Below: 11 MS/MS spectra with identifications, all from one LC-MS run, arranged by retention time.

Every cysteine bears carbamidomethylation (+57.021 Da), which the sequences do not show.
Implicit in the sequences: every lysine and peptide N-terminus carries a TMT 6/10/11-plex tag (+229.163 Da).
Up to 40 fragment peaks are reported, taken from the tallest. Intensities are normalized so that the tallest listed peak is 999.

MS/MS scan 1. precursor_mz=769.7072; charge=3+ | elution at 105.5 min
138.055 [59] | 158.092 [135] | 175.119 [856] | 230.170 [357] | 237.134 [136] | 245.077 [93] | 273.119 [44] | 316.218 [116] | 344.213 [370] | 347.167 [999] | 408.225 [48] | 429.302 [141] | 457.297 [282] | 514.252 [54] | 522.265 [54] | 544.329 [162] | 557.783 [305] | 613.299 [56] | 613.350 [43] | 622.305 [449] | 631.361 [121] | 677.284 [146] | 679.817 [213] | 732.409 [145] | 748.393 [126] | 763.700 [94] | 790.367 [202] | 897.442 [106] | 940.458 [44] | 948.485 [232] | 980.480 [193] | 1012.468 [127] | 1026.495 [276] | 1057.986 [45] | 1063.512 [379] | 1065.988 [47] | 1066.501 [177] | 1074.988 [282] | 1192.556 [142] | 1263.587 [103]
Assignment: NLSSTTDDEAPRLSQN(deam)GDR picked at isotope +1 [90%]
Elemental formula: C89[13C]4H153N28[15N]O39; Protein match: Ladinin-1 (LAD1, O00515); Protein positions: 36-54; Residues whose order the peaks leave open: T6-D7, P11-R12, S14-N16, G17-D18
Peak labels:
175.119 → y1
347.167 → y3
677.284 → y6
790.367 → y7
522.265 → y9^2
557.783 → y10^2
622.305 → y11^2
679.817 → y12^2
344.213 → b1
457.297 → b2
544.329 → b3
631.361 → b4
732.409 → b5
948.485 → b7
1063.512 → b8
1192.556 → b9
1263.587 → b10
980.480 → b16^2
1066.501 → b18^2
158.092 → y1-NH3
273.119 → y2-NH3
1026.495 → y9-NH3
613.299 → y11-H2O^2
613.350 → b4-H2O
1057.986 → b18-NH3^2
316.218 → a1
429.302 → a2
763.700 → precursor-NH3^3
245.077 → internal DE
230.170 → whole tag

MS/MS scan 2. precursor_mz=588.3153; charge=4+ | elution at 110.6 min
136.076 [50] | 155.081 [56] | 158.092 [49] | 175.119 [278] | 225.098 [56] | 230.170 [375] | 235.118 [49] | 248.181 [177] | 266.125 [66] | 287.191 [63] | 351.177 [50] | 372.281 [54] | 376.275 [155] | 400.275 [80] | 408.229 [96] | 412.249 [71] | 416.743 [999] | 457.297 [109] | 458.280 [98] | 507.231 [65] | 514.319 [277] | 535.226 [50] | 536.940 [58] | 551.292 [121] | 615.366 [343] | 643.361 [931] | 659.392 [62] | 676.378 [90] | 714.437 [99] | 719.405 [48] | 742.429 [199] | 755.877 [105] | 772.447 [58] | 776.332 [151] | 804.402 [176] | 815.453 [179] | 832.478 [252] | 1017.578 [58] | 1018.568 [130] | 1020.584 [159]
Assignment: GLGGEVPGSHQGPDPYRQLR picked at isotope +1 [99%]
Elemental formula: C99[13C]4H162N31[15N]O31; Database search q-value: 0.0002; Protein match: Transmembrane protein 205 (TMEM205, Q6UW68); Protein positions: 125-144; Residues whose order the peaks leave open: G8-Q11, G12-D14, P15-L19
Peak labels:
175.119 → y1
832.478 → y6
416.743 → y6^2
551.292 → y9^2
755.877 → y13^2
804.402 → y14^2
287.191 → b1
400.275 → b2
457.297 → b3
514.319 → b4
643.361 → b5
742.429 → b6
158.092 → y1-NH3
815.453 → y6-NH3
408.229 → y6-NH3^2
372.281 → a2
615.366 → a5
714.437 → a6
155.081 → internal PG
225.098 → internal SH
266.125 → internal HQ
507.231 → internal PGSHQ
136.076 → immonium Y
230.170 → whole tag

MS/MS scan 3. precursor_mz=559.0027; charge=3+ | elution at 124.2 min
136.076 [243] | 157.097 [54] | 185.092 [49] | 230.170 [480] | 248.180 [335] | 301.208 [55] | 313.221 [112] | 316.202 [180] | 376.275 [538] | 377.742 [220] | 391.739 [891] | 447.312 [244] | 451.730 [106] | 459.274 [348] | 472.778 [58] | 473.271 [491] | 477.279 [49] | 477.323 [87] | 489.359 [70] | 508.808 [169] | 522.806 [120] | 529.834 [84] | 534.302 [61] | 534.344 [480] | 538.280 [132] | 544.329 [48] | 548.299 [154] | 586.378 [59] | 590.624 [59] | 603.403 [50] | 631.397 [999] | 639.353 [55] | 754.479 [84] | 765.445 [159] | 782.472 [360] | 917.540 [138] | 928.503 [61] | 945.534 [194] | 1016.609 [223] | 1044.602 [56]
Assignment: RGPLEYVPSAK [99%]
Elemental formula: C71[13C]8H129N17[15N]2O20; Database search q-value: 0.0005; Protein match: Major vault protein (MVP, Q14764); Protein positions: 360-370; Residues whose order the peaks leave open: R1-E5
Peak labels:
376.275 → y1
447.312 → y2
534.344 → y3
631.397 → y4
316.202 → y4^2
782.472 → b5
391.739 → b5^2
945.534 → b6
473.271 → b6^2
1044.602 → b7
522.806 → b7^2
765.445 → b5-NH3
928.503 → b6-NH3
754.479 → a5
917.540 → a6
1016.609 → a7
157.097 → internal PS-CO
185.092 → internal PS
136.076 → immonium Y
230.170 → whole tag

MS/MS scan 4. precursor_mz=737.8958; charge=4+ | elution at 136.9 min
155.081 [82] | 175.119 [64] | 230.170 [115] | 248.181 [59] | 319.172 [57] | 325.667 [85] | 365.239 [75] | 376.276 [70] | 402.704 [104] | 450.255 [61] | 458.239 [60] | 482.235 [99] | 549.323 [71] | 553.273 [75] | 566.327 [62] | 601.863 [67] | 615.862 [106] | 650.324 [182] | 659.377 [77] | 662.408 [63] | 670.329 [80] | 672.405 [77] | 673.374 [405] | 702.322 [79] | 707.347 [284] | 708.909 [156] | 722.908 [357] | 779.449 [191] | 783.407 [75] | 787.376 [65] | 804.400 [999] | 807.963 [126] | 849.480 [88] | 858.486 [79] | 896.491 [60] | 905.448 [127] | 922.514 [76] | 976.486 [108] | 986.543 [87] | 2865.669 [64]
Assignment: VDGNRQIIGYVIGTQQATPGPAYSGR picked at isotope +1 [99%]
Elemental formula: C126[13C]4H208N37[15N]O40; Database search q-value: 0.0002; Protein match: Cell adhesion molecule CEACAM5 (CEACAM5, P06731); Protein positions: 73-98; Residues whose order the peaks leave open: V1-Y10, S24-G25
Peak labels:
175.119 → y1
319.172 → y3
482.235 → y4
553.273 → y5
650.324 → y6
325.667 → y6^2
707.347 → y7
804.400 → y8
402.704 → y8^2
905.448 → y9
976.486 → y10
673.374 → b10^2
722.908 → b11^2
779.449 → b12^2
807.963 → b13^2
858.486 → b14^2
922.514 → b15^2
986.543 → b16^2
787.376 → y8-NH3
849.480 → b14-H2O^2
155.081 → internal PG
230.170 → whole tag

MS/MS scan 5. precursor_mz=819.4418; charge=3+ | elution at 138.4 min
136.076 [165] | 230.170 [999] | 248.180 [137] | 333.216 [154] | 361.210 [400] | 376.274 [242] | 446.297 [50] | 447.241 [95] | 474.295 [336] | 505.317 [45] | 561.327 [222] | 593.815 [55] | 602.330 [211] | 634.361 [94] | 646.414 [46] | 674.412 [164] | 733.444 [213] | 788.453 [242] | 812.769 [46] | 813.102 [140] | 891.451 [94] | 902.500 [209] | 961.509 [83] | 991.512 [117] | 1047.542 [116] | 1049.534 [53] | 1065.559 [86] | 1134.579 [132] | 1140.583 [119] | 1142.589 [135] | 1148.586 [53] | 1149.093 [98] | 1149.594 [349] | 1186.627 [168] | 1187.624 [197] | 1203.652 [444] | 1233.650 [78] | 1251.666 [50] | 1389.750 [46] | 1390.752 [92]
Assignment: MLSLNNYSVPQSTREEK picked at isotope +2 [99%]
Elemental formula: C100[13C]8H178N26[15N]2O34S; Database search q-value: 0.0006; Protein match: Protein mono-ADP-ribosyltransferase PARP9 (PARP9, Q8IXQ6); Protein positions: 489-505; Residues whose order the peaks leave open: S8-V9, P10-R14
Peak labels:
376.274 → y1
505.317 → y2
634.361 → y3
1203.652 → y8
602.330 → y8^2
1389.750 → y10
1047.542 → y16^2
361.210 → b1
474.295 → b2
561.327 → b3
674.412 → b4
788.453 → b5
902.500 → b6
1065.559 → b7
1251.666 → b9
961.509 → y6-NH3
1186.627 → y8-NH3
593.815 → y8-NH3^2
1134.579 → b8-H2O
1233.650 → b9-H2O
333.216 → a1
446.297 → a2
646.414 → a4
812.769 → precursor-H2O^3
813.102 → precursor-NH3^3
136.076 → immonium Y
230.170 → whole tag
1187.624 → y8-NH3 13C
1390.752 → y10 13C

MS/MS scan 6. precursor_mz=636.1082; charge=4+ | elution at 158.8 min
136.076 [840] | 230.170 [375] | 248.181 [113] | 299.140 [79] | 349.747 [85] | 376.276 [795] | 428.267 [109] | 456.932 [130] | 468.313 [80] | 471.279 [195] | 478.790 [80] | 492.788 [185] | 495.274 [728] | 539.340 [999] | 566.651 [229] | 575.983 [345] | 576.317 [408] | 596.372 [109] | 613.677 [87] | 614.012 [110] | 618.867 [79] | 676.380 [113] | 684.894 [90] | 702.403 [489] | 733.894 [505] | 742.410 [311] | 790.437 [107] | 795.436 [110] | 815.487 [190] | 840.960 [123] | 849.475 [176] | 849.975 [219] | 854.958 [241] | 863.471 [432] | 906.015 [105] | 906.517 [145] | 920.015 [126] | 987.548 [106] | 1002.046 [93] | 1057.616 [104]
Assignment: RVQLEELRDDLELYYK picked at isotope +1 [99%]
Elemental formula: C109[13C]8H188N26[15N]2O34; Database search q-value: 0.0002; Protein match: Conserved oligomeric Golgi complex subunit 2 (COG2, Q14746); Protein positions: 39-54; Residues whose order the peaks leave open: R1-E5, L7-D9, L11-E12
Peak labels:
376.276 → y1
539.340 → y2
702.403 → y3
815.487 → y4
1057.616 → y6
428.267 → b5^2
492.788 → b6^2
684.894 → b9^2
456.932 → b9^3
742.410 → b10^2
495.274 → b10^3
863.471 → b12^2
575.983 → b12^3
920.015 → b13^2
613.677 → b13^3
468.313 → b2-NH3
596.372 → b3-NH3
618.867 → b8-NH3^2
676.380 → b9-NH3^2
733.894 → b10-NH3^2
790.437 → b11-NH3^2
854.958 → b12-NH3^2
136.076 → immonium Y
230.170 → whole tag
576.317 → b12^3 13C
614.012 → b13^3 13C

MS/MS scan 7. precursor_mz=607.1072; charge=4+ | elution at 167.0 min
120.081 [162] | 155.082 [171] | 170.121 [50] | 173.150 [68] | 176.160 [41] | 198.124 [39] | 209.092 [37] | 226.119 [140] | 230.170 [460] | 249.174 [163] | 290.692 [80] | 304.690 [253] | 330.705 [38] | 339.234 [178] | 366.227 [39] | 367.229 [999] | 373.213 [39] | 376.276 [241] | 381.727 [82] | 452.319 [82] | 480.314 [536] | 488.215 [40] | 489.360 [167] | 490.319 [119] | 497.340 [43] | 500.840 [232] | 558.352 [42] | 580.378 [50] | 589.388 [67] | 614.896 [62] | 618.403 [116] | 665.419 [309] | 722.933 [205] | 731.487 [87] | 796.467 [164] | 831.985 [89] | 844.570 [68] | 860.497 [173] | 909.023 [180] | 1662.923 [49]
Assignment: HIQPGAFDTLDRLLELK picked at isotope +1 [99%]
Elemental formula: C105[13C]8H184N26[15N]2O30; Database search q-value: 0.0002; Protein match: Vasorin (VASN, Q6EMK4); Protein positions: 138-154; Residues whose order the peaks leave open: none
Peak labels:
376.276 → y1
489.360 → y2
618.403 → y3
731.487 → y4
844.570 → y5
500.840 → y6^2
558.352 → y7^2
614.896 → y8^2
665.419 → y9^2
722.933 → y10^2
796.467 → y11^2
831.985 → y12^2
860.497 → y13^2
909.023 → y14^2
367.229 → b1
480.314 → b2
304.690 → b3^2
381.727 → b5^2
373.213 → b5-NH3^2
339.234 → a1
452.319 → a2
580.378 → a3
155.082 → internal PG
198.124 → internal QP-CO
226.119 → internal QP
488.215 → internal PGAFD
120.081 → immonium F
230.170 → whole tag

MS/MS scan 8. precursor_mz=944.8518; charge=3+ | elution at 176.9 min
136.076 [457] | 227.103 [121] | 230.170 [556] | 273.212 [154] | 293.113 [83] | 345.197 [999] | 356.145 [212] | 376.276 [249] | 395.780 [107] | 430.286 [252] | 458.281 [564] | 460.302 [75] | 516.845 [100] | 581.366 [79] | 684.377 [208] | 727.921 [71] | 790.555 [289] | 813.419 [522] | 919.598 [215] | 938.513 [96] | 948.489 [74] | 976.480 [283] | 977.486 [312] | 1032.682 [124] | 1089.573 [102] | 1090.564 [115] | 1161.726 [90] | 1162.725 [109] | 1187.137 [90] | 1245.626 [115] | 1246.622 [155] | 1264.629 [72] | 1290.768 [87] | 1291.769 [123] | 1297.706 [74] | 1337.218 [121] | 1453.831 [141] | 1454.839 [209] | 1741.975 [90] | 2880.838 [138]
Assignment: DLPEEYLSSIYEEIEGKK picked at isotope +3 [99%]
Elemental formula: C120[13C]12H208N23[15N]3O41; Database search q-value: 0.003; Protein match: Brefeldin A-inhibited guanine nucleotide-exchange protein 2 (ARFGEF2, Q9Y6D5); Protein positions: 809-826; Residues whose order the peaks leave open: P3-E4, S8-I10, G16-K17
Peak labels:
376.276 → y1
790.555 → y3
395.780 → y3^2
919.598 → y4
460.302 → y4^2
1032.682 → y5
516.845 → y5^2
1161.726 → y6
581.366 → y6^2
1290.768 → y7
1453.831 → y8
345.197 → b1
458.281 → b2
684.377 → b4
813.419 → b5
976.480 → b6
1089.573 → b7
1245.626 → b9-H2O
430.286 → a2
948.489 → a6
227.103 → internal PE
293.113 → internal EY
356.145 → internal PEE
136.076 → immonium Y
230.170 → whole tag
977.486 → b6 13C
1162.725 → y6 13C
1246.622 → b9-H2O 13C
1291.769 → y7 13C
1454.839 → y8 13C

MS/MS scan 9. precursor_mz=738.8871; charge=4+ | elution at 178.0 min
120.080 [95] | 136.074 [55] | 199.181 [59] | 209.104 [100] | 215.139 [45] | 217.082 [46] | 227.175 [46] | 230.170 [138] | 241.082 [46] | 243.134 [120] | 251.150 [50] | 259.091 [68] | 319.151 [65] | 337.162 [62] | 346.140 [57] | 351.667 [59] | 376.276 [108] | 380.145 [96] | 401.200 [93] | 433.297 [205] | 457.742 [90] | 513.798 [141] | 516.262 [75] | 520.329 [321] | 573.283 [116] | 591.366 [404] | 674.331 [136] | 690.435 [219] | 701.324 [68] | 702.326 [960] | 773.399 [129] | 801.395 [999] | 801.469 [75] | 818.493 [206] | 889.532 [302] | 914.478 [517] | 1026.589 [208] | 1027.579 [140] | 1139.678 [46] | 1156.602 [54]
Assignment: DGNGEVLLEEFSEYIHAQVASGK picked at isotope +2 [99%]
Elemental formula: C125[13C]8H206N30[15N]2O43; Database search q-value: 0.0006; Residues whose order the peaks leave open: D1-N3, L8-E9, E10-Y14
Peak labels:
376.276 → y1
433.297 → y2
520.329 → y3
591.366 → y4
690.435 → y5
818.493 → y6
889.532 → y7
1026.589 → y8
513.798 → y8^2
1139.678 → y9
516.262 → b3
573.283 → b4
702.326 → b5
801.395 → b6
914.478 → b7
1156.602 → b9
801.469 → y6-NH3
674.331 → a5
773.399 → a6
199.181 → internal LL-CO
209.104 → internal HA
215.139 → internal LE-CO
217.082 → internal SE
227.175 → internal LL
241.082 → internal EE-H2O
243.134 → internal LE
251.150 → internal IH
259.091 → internal EE
337.162 → internal HAQ
380.145 → internal SEY
120.080 → immonium F
136.074 → immonium Y
230.170 → whole tag

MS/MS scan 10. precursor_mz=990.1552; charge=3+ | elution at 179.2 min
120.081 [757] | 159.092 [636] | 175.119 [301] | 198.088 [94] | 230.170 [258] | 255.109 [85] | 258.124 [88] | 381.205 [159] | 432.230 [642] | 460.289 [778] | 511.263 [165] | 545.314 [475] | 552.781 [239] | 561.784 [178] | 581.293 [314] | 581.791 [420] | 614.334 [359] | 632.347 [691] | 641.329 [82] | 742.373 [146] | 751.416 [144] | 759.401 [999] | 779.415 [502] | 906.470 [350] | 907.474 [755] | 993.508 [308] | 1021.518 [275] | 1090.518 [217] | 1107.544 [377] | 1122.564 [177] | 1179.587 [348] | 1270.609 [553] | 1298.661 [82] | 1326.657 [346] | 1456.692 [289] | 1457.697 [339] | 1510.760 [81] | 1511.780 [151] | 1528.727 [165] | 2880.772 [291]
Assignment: SDISFQNTGFLAWYNSFPSDATLR picked at isotope +2 [99%]
Elemental formula: C133[13C]4H197N32[15N]O41; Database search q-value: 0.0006; Protein match: Scavenger receptor cysteine-rich domain-containing protein DMBT1 (DMBT1, Q9UGM3); Protein positions: 1861-1884; Residues whose order the peaks leave open: S1-D2, L11-A12, P18-D20, A21-L23
Peak labels:
175.119 → y1
460.289 → y4
759.401 → y7
906.470 → y8
993.508 → y9
1107.544 → y10
1270.609 → y11
1456.692 → y12
432.230 → b2
545.314 → b3
632.347 → b4
779.415 → b5
907.474 → b6
1021.518 → b7
1122.564 → b8
1179.587 → b9
1326.657 → b10
742.373 → y7-NH3
1090.518 → y10-NH3
614.334 → b4-H2O
751.416 → a5
1298.661 → a10
258.124 → internal AW
120.081 → immonium F
159.092 → immonium W
230.170 → whole tag
1457.697 → y12 13C

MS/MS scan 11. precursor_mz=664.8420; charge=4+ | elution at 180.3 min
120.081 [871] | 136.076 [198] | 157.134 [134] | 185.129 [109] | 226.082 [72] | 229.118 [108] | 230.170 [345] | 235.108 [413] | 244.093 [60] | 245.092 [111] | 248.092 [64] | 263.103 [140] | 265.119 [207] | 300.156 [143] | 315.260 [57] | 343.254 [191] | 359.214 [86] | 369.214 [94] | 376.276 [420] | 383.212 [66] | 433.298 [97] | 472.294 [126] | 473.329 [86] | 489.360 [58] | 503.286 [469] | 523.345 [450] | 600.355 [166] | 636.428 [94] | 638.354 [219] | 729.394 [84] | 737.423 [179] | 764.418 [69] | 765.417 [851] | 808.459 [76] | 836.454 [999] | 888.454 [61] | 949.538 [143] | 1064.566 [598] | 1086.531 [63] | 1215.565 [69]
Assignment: ELQENQDEIENMMNAIFK picked at isotope +2 [85%]; none of these [15%]
Elemental formula: C108[13C]8H186N26[15N]2O38S2; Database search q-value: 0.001; Protein match: Cohesin subunit SA-2 (STAG2, Q8N3U4); Protein positions: 273-290; Residues whose order the peaks leave open: N5-D7, I9-A15
Peak labels:
376.276 → y1
523.345 → y2
636.428 → y3
359.214 → b1
472.294 → b2
600.355 → b3
729.394 → b4
1086.531 → b7
1215.565 → b8
120.081 → immonium F
230.170 → whole tag

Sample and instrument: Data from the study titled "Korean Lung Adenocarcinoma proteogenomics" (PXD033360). Sample species: Homo sapiens. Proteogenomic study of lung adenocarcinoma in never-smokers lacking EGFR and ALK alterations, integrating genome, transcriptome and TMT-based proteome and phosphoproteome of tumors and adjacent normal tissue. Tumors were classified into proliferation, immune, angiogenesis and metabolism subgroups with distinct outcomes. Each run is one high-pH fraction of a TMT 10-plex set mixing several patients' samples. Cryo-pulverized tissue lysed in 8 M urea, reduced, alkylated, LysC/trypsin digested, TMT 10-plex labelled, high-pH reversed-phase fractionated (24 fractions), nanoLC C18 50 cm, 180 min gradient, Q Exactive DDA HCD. Sample details: material: lung tissue; clinical group: never-smoker lung adenocarcinoma without EGFR or ALK alteration; extract: tryptic peptides, high-pH reversed-phase fraction, global proteome; fraction: 12. Digestion protease: trypsin. How were the spectra acquired? On Q Exactive, using HCD.